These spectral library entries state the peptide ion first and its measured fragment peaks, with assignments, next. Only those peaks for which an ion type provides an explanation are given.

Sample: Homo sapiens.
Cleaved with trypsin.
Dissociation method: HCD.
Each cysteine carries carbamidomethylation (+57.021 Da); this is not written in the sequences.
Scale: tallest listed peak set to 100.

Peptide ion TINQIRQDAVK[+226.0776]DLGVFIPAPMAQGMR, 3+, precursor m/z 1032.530
* (120.080, 10) imm F
* (169.096, 7) internal PA
* (187.143, 5) a2
* (211.143, 2) internal IP
* (215.138, 4) b2
* (282.180, 3) internal IPA
* (304.164, 2) internal GVF
* (385.206, 2) internal DLGV
* (395.686, 6) y7 2+
* (457.240, 2) b4
* (470.204, 10) internal K[+226.0776]D
* (479.731, 3) y9 2+
* (536.272, 1) y10 2+
* (562.274, 1) y5
* (569.272, 2) internal VK[+226.0776]D
* (570.319, 1) b5
* (583.288, 3) internal K[+226.0776]DL
* (640.309, 5) internal DAVK[+226.0776]
* (726.423, 2) b6
* (747.395, 6) b11 2+
* (790.366, 10) y7
* (795.902, 3) b12-H2O 2+
* (804.907, 12) b12 2+
* (880.955, 5) b14-H2O 2+
* (889.960, 11) b14 2+
* (939.496, 4) b15 2+
* (941.424, 2) y9-NH3
* (958.455, 100) y9
* (969.507, 6) b8
* (1040.543, 6) b9
* (1071.539, 14) y10
* (1111.619, 5) a10
* (1139.612, 24) b10
* (1218.607, 25) y11
* (1263.634, 2) y21 2+
* (1317.675, 4) y12
* (1374.696, 12) y13
* (1487.781, 2) y14
* (1493.784, 4) b11
* (1602.802, 3) y15
* (1608.807, 3) b12
* (1721.891, 2) b13
* (1778.916, 1) b14
* (1877.980, 1) b15
* (2138.119, 1) b17
Reliability: very likely

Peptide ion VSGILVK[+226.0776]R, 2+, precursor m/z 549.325
* (175.118, 90) y1
* (226.117, 38) b3-H2O
* (371.227, 12) y4 2+
* (529.288, 28) y2
* (628.357, 52) y3
* (741.440, 100) y4
* (854.527, 9) y5
* (911.546, 56) y6
* (998.576, 52) y7
Reliability: very likely

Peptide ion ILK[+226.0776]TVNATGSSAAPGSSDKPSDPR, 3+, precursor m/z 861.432
* (175.119, 5) y1
* (199.180, 4) a2
* (227.175, 1) b2
* (254.161, 1) y2-H2O
* (255.145, 2) y2-NH3
* (272.171, 100) y2
* (438.217, 1) internal K[+226.0776]T-H2O
* (444.172, 2) internal PGSSD
* (456.227, 1) internal K[+226.0776]T
* (468.264, 1) internal LK[+226.0776]
* (483.776, 2) b7 2+
* (553.804, 4) b9-H2O 2+
* (571.284, 3) y5
* (571.775, 3) y11 2+
* (572.269, 6) internal PGSSDK
* (581.347, 14) b3
* (664.385, 3) b4-H2O
* (682.395, 2) b4
* (699.378, 3) y6
* (763.453, 2) b5-H2O
* (781.464, 2) b5
* (895.508, 2) b6
* (950.953, 2) y20 2+
* (966.544, 4) b7
* (1001.476, 3) y21 2+
* (1045.490, 2) y10
* (1142.543, 17) y11
* (1178.563, 1) y22 2+
* (1213.580, 3) y12
* (1284.620, 1) y13
* (1515.705, 1) y16
Reliability: very likely

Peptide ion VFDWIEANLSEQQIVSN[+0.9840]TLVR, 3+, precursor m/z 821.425
* (120.081, 100) imm F
* (159.092, 53) imm W
* (175.119, 47) y1
* (201.123, 28) internal LS
* (213.160, 29) internal IV
* (215.139, 21) internal TL
* (219.149, 19) a2
* (362.171, 17) b3
* (415.198, 6) internal DWI
* (449.183, 5) internal FDW
* (488.319, 38) y4
* (520.255, 9) a4
* (544.244, 4) internal DWIE
* (548.250, 12) b4
* (603.349, 18) y5
* (635.839, 7) y11-NH3 2+
* (661.335, 8) b5
* (690.379, 57) y6
* (789.448, 67) y7
* (902.536, 27) y8
* (1030.604, 13) y9
* (1088.543, 10) b9
* (1141.612, 7) y10-NH3
* (1175.566, 8) b10
* (1270.659, 4) y11-NH3
* (1286.624, 4) b11-H2O
* (1374.730, 8) y12
Reliability: near certain